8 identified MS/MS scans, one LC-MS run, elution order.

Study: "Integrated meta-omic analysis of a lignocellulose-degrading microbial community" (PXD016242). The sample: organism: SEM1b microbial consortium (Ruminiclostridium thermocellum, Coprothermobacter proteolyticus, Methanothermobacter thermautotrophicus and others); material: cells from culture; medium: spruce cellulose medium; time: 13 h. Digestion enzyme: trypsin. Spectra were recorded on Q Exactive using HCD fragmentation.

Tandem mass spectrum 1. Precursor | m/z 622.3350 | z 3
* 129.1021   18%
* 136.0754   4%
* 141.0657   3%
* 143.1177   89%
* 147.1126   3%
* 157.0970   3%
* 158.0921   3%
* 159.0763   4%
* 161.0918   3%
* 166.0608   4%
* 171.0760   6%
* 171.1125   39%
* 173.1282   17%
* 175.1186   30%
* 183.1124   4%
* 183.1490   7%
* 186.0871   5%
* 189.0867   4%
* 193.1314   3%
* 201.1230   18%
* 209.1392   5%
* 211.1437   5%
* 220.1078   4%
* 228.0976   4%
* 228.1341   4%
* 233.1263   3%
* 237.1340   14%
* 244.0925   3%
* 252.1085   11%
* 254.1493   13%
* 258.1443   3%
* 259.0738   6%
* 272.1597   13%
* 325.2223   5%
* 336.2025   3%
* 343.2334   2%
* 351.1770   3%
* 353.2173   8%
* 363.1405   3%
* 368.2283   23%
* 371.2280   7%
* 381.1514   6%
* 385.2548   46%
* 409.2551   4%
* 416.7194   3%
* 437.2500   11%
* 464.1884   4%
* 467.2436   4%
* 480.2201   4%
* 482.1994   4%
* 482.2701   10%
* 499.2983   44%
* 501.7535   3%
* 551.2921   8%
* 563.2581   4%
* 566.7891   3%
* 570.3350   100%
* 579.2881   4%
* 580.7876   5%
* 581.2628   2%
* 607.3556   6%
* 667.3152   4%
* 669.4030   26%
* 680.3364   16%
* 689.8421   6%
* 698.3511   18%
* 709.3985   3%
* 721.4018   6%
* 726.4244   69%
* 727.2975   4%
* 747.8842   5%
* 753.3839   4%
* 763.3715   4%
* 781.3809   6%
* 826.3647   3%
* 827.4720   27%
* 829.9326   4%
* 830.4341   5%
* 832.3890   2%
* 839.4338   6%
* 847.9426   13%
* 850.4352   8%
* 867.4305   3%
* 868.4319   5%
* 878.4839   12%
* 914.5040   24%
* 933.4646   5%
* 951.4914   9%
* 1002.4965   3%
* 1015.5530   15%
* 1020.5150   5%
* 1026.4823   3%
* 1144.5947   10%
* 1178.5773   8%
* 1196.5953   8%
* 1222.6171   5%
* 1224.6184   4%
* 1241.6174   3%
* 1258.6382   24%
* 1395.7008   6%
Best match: AVTVVHNETSTGVANPIR (99%)
Theoretical neutral mass: 1863.9803 Da; Precursor mass error: +1.6 ppm; Observed mass: 1863.983 Da
Assignments: 175.1186 is y1 +R; 385.2548 is y3 +PI; 193.1314 is y3^2+; 499.2983 is y4 +N; 570.3350 is y5 +A; 669.4030 is y6 +V; 726.4244 is y7 +G; 827.4720 is y8 +T; 914.5040 is y9 +S; 1015.5530 is y10 +T; 1144.5947 is y11 +E; 1258.6382 is y12 +N; 1395.7008 is y13 +H; 698.3511 is y13^2+; 747.8842 is y14^2+ +V; 847.9426 is y16^2+ +TV; 171.1125 is b2 +AV; 272.1597 is b3 +T; 371.2280 is b4 +V; 607.3556 is b6 +VH; 721.4018 is b7 +N; 850.4352 is b8 +E; 951.4914 is b9 +T; 1196.5953 is b12 +STG; 158.0921 is y1-17; 368.2283 is y3-17; 482.2701 is y4-17; 709.3985 is y7-17; 1241.6174 is y12-17; 689.8421 is y13-17^2+; 839.4338 is y16-17^2+; 254.1493 is b3-18; 353.2173 is b4-18; 416.7194 is b8-18^2+; 467.2436 is b9-18^2+; 1020.5150 is b10-18; 1178.5773 is b12-18; 143.1177 is a2; 343.2334 is a4; 129.1021 is int GV-28; 141.0657 is int TG-18; 157.0970 is int GV; 159.0763 is int TG; 161.0918 is int TS-28; 171.0760 is int TS-18; 173.1282 is int VT-28; 183.1124 is int VT-18; 183.1490 is int PI-28; 186.0871 is int AN; 189.0867 is int TS; 201.1230 is int VT; 209.1392 is int VH-28; 211.1437 is int PI; 228.1341 is int GVA; 237.1340 is int VH; 244.0925 is int NE; 252.1085 is int HN; 258.1443 is int TGV; 336.2025 is int VVH; 351.1770 is int VHN; 363.1405 is int HNE-18; 381.1514 is int HNE; 437.2500 is int TVVH; 480.2201 is int VHNE; 482.1994 is int HNET

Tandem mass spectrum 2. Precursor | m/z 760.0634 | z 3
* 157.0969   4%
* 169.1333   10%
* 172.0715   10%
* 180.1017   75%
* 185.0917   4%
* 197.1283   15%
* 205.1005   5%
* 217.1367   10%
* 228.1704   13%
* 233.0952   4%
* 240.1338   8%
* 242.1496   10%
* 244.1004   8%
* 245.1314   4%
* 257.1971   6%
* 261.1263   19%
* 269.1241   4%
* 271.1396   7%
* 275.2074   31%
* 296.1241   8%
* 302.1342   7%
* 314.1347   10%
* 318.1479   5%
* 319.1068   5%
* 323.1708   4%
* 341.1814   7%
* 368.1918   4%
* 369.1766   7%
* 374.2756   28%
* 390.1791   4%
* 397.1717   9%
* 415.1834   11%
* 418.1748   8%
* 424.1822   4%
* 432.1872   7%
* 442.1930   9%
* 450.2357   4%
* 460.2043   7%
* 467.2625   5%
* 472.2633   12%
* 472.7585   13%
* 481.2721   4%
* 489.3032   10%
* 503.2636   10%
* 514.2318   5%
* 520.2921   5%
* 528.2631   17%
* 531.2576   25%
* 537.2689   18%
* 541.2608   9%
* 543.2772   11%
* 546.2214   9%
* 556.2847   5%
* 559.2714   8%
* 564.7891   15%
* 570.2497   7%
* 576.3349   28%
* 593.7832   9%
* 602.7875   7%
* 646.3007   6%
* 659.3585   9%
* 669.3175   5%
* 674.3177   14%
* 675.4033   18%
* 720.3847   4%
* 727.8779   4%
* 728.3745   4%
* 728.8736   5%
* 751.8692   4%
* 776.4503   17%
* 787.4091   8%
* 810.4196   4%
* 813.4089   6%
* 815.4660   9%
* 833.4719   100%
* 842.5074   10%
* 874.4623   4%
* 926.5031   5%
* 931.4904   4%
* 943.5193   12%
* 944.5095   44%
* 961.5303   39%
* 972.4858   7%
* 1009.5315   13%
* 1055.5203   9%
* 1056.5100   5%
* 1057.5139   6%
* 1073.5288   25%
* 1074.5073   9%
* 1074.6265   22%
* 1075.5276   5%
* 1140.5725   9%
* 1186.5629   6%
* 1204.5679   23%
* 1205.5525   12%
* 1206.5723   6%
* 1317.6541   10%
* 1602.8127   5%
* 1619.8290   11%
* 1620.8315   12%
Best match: LM[+15.9949]GNVKPSETMLQGTVSDVKK (99%)
Theoretical neutral mass: 2277.1709 Da; Precursor mass error: -1.1 ppm; Protein: Methyltransferase MtaA/CmuA family (Cthe_2785, A3DJ55); Protein positions: 279-299; Taxon: Acetivibrio thermocellus; Observed mass: 2277.168 Da
Assignments: 275.2074 is y2 +KK; 374.2756 is y3 +V; 489.3032 is y4 +D; 576.3349 is y5 +S; 675.4033 is y6 +V; 776.4503 is y7 +T; 833.4719 is y8 +G; 961.5303 is y9 +Q; 481.2721 is y9^2+; 1619.8290 is y15; 810.4196 is y15^2+; 874.4623 is y16^2+ +K; 1009.5315 is y19^2+ +GNV; 261.1263 is b2 +LM[+15.9949]; 318.1479 is b3 +G; 432.1872 is b4 +N; 531.2576 is b5 +V; 659.3585 is b6 +K; 972.4858 is b9 +PSE; 1073.5288 is b10 +T; 537.2689 is b10^2+; 1204.5679 is b11 +M; 602.7875 is b11^2+; 1317.6541 is b12 +L; 751.8692 is b14^2+ +QG; 257.1971 is y2-18; 815.4660 is y8-18; 943.5193 is y9-18; 944.5095 is y9-17; 472.2633 is y9-18^2+; 472.7585 is y9-17^2+; 1602.8127 is y15-17; 197.1283 is b2-64; 368.1918 is b4-64; 467.2625 is b5-64; 514.2318 is b5-17; 1055.5203 is b10-18; 1056.5100 is b10-17; 528.2631 is b10-18^2+; 1140.5725 is b11-64; 1186.5629 is b11-18; 593.7832 is b11-18^2+; 503.2636 is a5; 157.0969 is int PS-28; 172.0715 is int GN; 185.0917 is int PS; 205.1005 is int TM-28; 217.1367 is int ML-28; 228.1704 is int VK; 233.0952 is int TM; 242.1496 is int LQ; 245.1314 is int ML; 271.1396 is int GNV; 296.1241 is int PSE-18; 302.1342 is int VSD; 314.1347 is int PSE; 319.1068 is int M[+15.9949]GN; 415.1834 is int PSET; 418.1748 is int M[+15.9949]GNV; 546.2214 is int PSETM; 1057.5139 is b10-17 iso1; 1620.8315 is y15 iso1

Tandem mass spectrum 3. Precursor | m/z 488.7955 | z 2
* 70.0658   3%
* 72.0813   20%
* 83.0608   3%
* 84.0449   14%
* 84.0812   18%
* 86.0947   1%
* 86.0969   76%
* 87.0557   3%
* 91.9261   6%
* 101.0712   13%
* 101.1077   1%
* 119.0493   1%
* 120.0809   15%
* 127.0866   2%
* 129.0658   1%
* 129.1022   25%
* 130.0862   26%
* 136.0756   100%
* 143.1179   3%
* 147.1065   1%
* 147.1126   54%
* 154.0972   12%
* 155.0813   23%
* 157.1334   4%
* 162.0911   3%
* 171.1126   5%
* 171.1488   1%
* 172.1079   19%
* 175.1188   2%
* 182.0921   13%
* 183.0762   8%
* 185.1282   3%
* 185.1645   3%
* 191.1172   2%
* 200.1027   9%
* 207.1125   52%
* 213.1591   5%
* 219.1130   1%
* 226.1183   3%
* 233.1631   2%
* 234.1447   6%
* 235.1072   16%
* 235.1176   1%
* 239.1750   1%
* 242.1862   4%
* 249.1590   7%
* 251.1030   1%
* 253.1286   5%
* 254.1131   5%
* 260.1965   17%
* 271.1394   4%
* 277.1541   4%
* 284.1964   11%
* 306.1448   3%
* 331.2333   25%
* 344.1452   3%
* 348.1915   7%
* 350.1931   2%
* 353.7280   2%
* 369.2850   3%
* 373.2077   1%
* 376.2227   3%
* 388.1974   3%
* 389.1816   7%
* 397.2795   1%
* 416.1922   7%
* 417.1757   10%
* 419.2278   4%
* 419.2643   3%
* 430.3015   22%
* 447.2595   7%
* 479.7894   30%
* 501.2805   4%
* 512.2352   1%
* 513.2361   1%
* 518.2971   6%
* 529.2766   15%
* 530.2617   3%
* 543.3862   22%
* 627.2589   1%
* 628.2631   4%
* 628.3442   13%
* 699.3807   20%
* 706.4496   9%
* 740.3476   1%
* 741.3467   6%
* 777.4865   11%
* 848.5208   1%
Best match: QAAYLVAIK (99%)
Theoretical neutral mass: 975.5753 Da; Precursor mass error: +1.2 ppm; Protein: Glutamate dehydrogenase (gluD, F4LUC0); Protein positions: 401-409; Taxon: Tepidanaerobacter acetatoxydans; Observed mass: 975.576 Da
Assignments: 147.1126 is y1 +K; 260.1965 is y2 +I; 331.2333 is y3 +A; 430.3015 is y4 +V; 543.3862 is y5 +L; 706.4496 is y6 +Y; 353.7280 is y6^2+; 777.4865 is y7 +A; 848.5208 is y8 +A; 200.1027 is b2 +QA; 271.1394 is b3 +A; 129.1022 is y1-18; 130.0862 is y1-17; 242.1862 is y2-18; 182.0921 is b2-18; 183.0762 is b2-17; 253.1286 is b3-18; 254.1131 is b3-17; 416.1922 is b4-18; 417.1757 is b4-17; 529.2766 is b5-18; 530.2617 is b5-17; 628.3442 is b6-18; 699.3807 is b7-18; 101.0712 is a1; 172.1079 is a2; 479.7894 is prec-18^2+; 143.1179 is int VA-28; 157.1334 is int AI-28; 171.1126 is int VA; 185.1282 is int AI; 185.1645 is int LV-28; 207.1125 is int AY-28; 213.1591 is int LV; 235.1072 is int AY; 249.1590 is int YL-28; 277.1541 is int YL; 284.1964 is int LVA; 306.1448 is int AAY; 348.1915 is int AYL; 376.2227 is int YLV; 397.2795 is int LVAI; 419.2278 is int AAYL; 447.2595 is int AYLV; 72.0813 is imm(V); 84.0449 is imm(Q-17); 84.0812 is imm(K-17); 86.0969 is imm(L/I); 101.1077 is imm(K); 136.0756 is imm(Y)

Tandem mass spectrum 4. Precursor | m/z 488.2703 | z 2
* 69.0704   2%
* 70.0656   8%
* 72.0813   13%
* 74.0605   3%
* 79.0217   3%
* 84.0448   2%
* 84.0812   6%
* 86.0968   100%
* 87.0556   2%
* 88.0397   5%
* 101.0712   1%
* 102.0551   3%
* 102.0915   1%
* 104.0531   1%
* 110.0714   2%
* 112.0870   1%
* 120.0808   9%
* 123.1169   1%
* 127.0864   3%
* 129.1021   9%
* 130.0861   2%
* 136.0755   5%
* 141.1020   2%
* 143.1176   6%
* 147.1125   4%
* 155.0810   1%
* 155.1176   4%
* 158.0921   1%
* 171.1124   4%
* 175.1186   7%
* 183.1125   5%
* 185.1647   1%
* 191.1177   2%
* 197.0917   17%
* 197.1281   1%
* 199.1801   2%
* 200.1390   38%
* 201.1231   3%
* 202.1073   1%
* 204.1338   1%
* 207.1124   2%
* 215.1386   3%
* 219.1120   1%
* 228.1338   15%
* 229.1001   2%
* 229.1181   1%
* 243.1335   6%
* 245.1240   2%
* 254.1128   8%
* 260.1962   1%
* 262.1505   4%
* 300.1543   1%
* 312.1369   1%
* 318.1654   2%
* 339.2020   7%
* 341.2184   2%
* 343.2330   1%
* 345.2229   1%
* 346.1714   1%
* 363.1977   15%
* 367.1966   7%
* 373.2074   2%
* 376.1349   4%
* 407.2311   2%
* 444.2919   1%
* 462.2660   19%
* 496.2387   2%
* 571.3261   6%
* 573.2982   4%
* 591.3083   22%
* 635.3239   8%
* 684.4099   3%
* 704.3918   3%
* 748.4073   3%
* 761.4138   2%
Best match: VNGLEVTSR isolated at M+1 (90%)
Theoretical neutral mass: 973.5193 Da; Observed mass: 974.526 Da (M+1 peak)
Assignments: 175.1186 is y1 +R; 262.1505 is y2 +S; 363.1977 is y3 +T; 462.2660 is y4 +V; 591.3083 is y5 +E; 704.3918 is y6 +L; 761.4138 is y7 +G; 158.0921 is y1-17; 245.1240 is y2-17; 346.1714 is y3-17; 573.2982 is y5-18; 197.0917 is b2-17; 254.1128 is b3-17; 367.1966 is b4-17; 496.2387 is b5-17; 143.1176 is int GL-28; 171.1124 is int GL; 183.1125 is int VT-18; 201.1231 is int VT; 215.1386 is int LE-28; 229.1181 is int EV; 243.1335 is int LE; 300.1543 is int GLE; 72.0813 is imm(V); 74.0605 is imm(T); 84.0448 is imm(E-18); 86.0968 is imm(L/I); 87.0556 is imm(N); 102.0551 is imm(E); 112.0870 is imm(R-17)
Likely also present: NIIPMM[+15.9949]LK/2 at m/z 488.27, with 147.1125 is y1; 228.1338 is b2; 260.1962 is y2; 341.2184 is b3; 407.2311 is y3; 635.3239 is y5; 748.4073 is y6

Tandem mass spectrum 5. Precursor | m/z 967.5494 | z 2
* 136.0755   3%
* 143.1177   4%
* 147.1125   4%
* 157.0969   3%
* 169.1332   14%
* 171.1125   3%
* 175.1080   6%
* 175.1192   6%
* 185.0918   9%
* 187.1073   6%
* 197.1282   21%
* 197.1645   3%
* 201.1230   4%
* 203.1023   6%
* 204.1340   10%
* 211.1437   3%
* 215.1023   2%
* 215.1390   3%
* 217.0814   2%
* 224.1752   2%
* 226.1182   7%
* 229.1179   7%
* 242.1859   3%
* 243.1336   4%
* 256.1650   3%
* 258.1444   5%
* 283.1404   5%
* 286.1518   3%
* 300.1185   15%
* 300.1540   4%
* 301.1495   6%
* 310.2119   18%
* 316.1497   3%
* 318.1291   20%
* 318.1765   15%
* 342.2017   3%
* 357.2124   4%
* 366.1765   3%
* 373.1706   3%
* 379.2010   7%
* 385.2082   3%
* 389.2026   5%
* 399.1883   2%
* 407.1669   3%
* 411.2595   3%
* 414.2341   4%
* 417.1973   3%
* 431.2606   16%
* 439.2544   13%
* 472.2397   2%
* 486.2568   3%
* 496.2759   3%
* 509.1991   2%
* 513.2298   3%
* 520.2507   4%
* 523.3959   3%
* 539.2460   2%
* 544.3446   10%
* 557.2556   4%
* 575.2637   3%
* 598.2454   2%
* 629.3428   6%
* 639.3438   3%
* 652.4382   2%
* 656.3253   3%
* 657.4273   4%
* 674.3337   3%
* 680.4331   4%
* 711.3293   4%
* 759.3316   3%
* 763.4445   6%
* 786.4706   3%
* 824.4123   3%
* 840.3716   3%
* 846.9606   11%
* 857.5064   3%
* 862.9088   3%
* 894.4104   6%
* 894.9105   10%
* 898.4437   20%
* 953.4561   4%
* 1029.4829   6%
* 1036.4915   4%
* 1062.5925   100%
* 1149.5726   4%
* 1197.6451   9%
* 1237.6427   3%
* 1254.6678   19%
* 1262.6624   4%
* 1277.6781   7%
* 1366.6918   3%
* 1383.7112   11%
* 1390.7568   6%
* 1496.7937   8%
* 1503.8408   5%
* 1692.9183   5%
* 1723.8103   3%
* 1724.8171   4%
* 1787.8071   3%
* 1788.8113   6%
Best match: IAHVLDISVEAELGVIAGK (90%)
Theoretical neutral mass: 1933.0884 Da; Precursor mass error: -2.2 ppm; Protein: Fructose-bisphosphate aldolase, class II (SAMN05660923_00788, A0A1H2TRE1); Protein positions: 122-140; Taxon: Tepidimicrobium xylanilyticum; Observed mass: 1933.084 Da
Assignments: 147.1125 is y1 +K; 204.1340 is y2 +G; 544.3446 is y6; 657.4273 is y7 +L; 786.4706 is y8 +E; 857.5064 is y9 +A; 1277.6781 is b12; 639.3438 is b12^2+; 1390.7568 is b13 +L; 187.1073 is y2-17; 258.1444 is y3-17

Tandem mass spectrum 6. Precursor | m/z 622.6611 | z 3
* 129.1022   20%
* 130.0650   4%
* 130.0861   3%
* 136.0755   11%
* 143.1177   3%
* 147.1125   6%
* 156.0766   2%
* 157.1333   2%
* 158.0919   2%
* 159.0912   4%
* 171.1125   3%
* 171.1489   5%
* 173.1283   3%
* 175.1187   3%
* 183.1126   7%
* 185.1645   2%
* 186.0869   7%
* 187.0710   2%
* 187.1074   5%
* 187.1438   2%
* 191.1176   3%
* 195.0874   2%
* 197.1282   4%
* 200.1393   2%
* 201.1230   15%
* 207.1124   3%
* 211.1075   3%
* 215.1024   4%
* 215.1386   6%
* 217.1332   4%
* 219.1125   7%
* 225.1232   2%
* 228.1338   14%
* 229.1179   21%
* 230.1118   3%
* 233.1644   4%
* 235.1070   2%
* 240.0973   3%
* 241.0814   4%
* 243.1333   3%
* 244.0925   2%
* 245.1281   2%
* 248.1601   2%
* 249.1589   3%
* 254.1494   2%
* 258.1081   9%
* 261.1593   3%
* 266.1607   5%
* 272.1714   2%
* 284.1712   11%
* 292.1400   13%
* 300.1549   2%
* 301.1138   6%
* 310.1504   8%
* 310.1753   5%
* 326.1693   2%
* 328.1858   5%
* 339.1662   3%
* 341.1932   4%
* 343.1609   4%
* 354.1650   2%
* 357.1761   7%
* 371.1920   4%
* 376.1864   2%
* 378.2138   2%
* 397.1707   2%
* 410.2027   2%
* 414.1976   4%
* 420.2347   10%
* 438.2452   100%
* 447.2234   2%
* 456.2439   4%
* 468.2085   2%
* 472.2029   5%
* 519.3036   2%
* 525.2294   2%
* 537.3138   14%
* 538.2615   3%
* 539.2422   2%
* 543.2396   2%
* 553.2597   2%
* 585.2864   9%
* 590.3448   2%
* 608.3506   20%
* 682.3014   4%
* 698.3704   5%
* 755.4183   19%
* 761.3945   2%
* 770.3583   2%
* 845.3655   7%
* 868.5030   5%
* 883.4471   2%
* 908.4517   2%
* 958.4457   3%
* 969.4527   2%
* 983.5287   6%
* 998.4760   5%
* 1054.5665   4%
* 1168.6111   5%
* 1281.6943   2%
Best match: LDVQEINADLFAVPGHK (99%)
Theoretical neutral mass: 1864.9683 Da; Precursor mass error: -3.7 ppm; Protein: cysteine desulfurase (Cthe_0655, A3DD61); Protein positions: 184-200; Taxon: Acetivibrio thermocellus; Observed mass: 1864.961 Da
Assignments: 147.1125 is y1 +K; 284.1712 is y2 +H; 341.1932 is y3 +G; 438.2452 is y4 +P; 537.3138 is y5 +V; 608.3506 is y6 +A; 755.4183 is y7 +F; 378.2138 is y7^2+; 868.5030 is y8 +L; 983.5287 is y9 +D; 1054.5665 is y10 +A; 1168.6111 is y11 +N; 1281.6943 is y12 +I; 229.1179 is b2 +LD; 328.1858 is b3 +V; 456.2439 is b4 +Q; 585.2864 is b5 +E; 698.3704 is b6 +I; 883.4471 is b8 +NA; 998.4760 is b9 +D; 129.1022 is y1-18; 130.0861 is y1-17; 266.1607 is y2-18; 420.2347 is y4-18; 761.3945 is y14-17^2+; 211.1075 is b2-18; 310.1753 is b3-18; 201.1230 is a2; 143.1177 is int AV-28; 158.0919 is int NA-28; 171.1125 is int AV; 186.0869 is int NA; 187.0710 is int AD; 187.1074 is int DV-28; 191.1176 is int FA-28; 195.0874 is int GH; 197.1282 is int VP; 200.1393 is int VQ-28; 215.1024 is int DV; 215.1386 is int EI-28; 219.1125 is int FA; 225.1232 is int EI-18; 228.1338 is int VQ; 230.1118 is int QE-28; 233.1644 is int LF-28; 240.0973 is int QE-18; 243.1333 is int EI; 254.1494 is int VPG; 258.1081 is int QE; 261.1593 is int LF; 292.1400 is int PGH; 300.1549 is int ADL; 301.1138 is int NAD; 339.1662 is int VQE-18; 343.1609 is int DVQ; 357.1761 is int VQE; 371.1920 is int QEI; 376.1864 is int DLF; 414.1976 is int INAD; 447.2234 is int ADLF; 472.2029 is int DVQE

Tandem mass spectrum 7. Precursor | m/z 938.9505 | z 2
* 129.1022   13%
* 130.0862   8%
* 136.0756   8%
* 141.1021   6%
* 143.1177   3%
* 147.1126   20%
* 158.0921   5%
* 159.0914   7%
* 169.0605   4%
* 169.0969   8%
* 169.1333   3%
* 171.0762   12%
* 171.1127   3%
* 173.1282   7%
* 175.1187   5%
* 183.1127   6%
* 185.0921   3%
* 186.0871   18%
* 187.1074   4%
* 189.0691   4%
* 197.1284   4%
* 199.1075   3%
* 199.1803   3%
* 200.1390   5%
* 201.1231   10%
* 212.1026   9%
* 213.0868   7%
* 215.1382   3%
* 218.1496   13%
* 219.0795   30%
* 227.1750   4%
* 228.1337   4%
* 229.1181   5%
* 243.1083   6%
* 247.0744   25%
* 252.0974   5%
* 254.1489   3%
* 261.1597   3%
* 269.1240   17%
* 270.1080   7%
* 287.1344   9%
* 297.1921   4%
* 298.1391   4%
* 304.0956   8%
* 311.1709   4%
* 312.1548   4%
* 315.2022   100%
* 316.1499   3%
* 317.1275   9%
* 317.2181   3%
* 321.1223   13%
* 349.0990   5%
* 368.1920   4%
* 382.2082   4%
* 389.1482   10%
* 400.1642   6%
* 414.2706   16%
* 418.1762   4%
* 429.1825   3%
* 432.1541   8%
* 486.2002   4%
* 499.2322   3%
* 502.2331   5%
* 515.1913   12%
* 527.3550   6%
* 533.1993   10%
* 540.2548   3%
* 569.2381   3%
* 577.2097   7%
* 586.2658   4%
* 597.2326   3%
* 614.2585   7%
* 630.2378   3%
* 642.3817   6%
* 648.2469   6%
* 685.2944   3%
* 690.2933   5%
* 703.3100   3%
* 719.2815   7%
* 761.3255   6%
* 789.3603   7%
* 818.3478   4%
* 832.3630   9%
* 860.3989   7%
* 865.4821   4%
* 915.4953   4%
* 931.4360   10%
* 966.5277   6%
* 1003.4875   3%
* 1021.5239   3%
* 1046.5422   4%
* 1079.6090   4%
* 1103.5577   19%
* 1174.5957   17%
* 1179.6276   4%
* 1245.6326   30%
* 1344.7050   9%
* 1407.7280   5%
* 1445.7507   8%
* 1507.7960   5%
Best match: DMGQTVAAGMC[+57.0215]IDLVPAK (99%)
Theoretical neutral mass: 1875.8893 Da; Precursor mass error: -1.5 ppm; Protein: Elongation factor 1-alpha (tuf, O27132); Protein positions: 396-413; Taxon: Methanothermobacter thermautotrophicus; Observed mass: 1875.886 Da
Assignments: 147.1126 is y1 +K; 218.1496 is y2 +A; 315.2022 is y3 +P; 414.2706 is y4 +V; 527.3550 is y5 +L; 642.3817 is y6 +D; 915.4953 is y8 +C[+57.0215]I; 1046.5422 is y9 +M; 1103.5577 is y10 +G; 1174.5957 is y11 +A; 1245.6326 is y12 +A; 1344.7050 is y13 +V; 1445.7507 is y14 +T; 247.0744 is b2 +DM; 304.0956 is b3 +G; 432.1541 is b4 +Q; 533.1993 is b5 +T; 703.3100 is b7 +VA; 129.1022 is y1-18; 130.0862 is y1-17; 200.1390 is y2-18; 201.1231 is y2-17; 297.1921 is y3-18; 515.1913 is b5-18; 614.2585 is b6-18; 685.2944 is b7-18; 219.0795 is a2; 141.1021 is int PA-28; 143.1177 is int VA-28; 158.0921 is int GQ-28; 169.0969 is int PA; 169.1333 is int VP-28; 171.1127 is int VA; 186.0871 is int GQ; 189.0691 is int MG; 197.1284 is int VP; 229.1181 is int ID; 269.1240 is int GQT-18; 287.1344 is int GQT; 317.1275 is int MGQ; 349.0990 is int GMC[+57.0215]; 389.1482 is int C[+57.0215]ID; 418.1762 is int MGQT; 502.2331 is int C[+57.0215]IDL

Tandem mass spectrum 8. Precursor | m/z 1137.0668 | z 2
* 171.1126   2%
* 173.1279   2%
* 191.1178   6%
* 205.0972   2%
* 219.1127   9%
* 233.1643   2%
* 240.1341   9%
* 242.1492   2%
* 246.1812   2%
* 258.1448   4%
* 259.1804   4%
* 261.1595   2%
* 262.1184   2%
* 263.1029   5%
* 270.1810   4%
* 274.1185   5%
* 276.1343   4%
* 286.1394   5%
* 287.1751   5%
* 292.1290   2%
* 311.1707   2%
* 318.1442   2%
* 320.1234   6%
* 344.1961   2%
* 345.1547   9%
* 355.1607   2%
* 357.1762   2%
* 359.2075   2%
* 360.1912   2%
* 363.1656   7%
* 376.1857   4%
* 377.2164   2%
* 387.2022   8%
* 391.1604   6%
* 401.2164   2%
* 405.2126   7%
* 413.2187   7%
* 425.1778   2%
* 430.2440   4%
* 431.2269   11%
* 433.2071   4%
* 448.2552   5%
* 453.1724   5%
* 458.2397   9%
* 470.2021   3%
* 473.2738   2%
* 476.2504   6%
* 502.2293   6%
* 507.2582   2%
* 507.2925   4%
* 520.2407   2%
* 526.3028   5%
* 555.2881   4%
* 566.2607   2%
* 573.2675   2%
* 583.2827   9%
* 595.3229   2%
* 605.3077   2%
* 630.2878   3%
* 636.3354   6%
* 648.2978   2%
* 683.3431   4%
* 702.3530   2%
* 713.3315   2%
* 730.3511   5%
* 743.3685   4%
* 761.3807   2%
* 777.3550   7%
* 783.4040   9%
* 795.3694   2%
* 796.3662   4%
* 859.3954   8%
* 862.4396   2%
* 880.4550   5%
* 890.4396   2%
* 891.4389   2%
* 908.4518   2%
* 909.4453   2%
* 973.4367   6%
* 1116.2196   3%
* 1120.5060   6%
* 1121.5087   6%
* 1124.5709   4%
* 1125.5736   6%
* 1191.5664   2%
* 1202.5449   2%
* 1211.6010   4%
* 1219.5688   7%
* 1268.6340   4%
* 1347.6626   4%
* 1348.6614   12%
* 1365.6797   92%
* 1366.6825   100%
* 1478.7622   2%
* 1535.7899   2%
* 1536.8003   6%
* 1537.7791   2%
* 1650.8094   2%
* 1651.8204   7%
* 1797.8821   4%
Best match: AFGSLFDGIPGSGGNLFENFVK (99%)
Theoretical neutral mass: 2272.1164 Da; Precursor mass error: +1.1 ppm; Protein: Radical SAM domain protein (Cthe_3076, A3DJZ3); Protein positions: 75-96; Taxon: Acetivibrio thermocellus; Observed mass: 2272.119 Da
Assignments: 246.1812 is y2 +VK; 507.2925 is y4 +NF; 636.3354 is y5 +E; 783.4040 is y6 +F; 1124.5709 is y10; 1211.6010 is y11 +S; 1268.6340 is y12 +G; 1365.6797 is y13 +P; 683.3431 is y13^2+; 1478.7622 is y14 +I; 1535.7899 is y15 +G; 1650.8094 is y16 +D; 1797.8821 is y17 +F; 219.1127 is b2 +AF; 276.1343 is b3 +G; 363.1656 is b4 +S; 476.2504 is b5 +L; 795.3694 is b8 +FDG; 908.4518 is b9 +I; 1347.6626 is y13-18; 1348.6614 is y13-17; 345.1547 is b4-18; 458.2397 is b5-18; 605.3077 is b6-18; 777.3550 is b8-18; 890.4396 is b9-18; 191.1178 is a2; 448.2552 is a5; 880.4550 is a9; 240.1341 is int GSL-18; 258.1448 is int GSL; 274.1185 is int FGS-18; 286.1394 is int DGI; 292.1290 is int FGS; 320.1234 is int FDG; 376.1857 is int LFD; 391.1604 is int FEN; 405.2126 is int FGSL; 433.2071 is int LFDG; 470.2021 is int PGSGGN; 891.4389 is b9-18 iso1; 1366.6825 is y13 iso1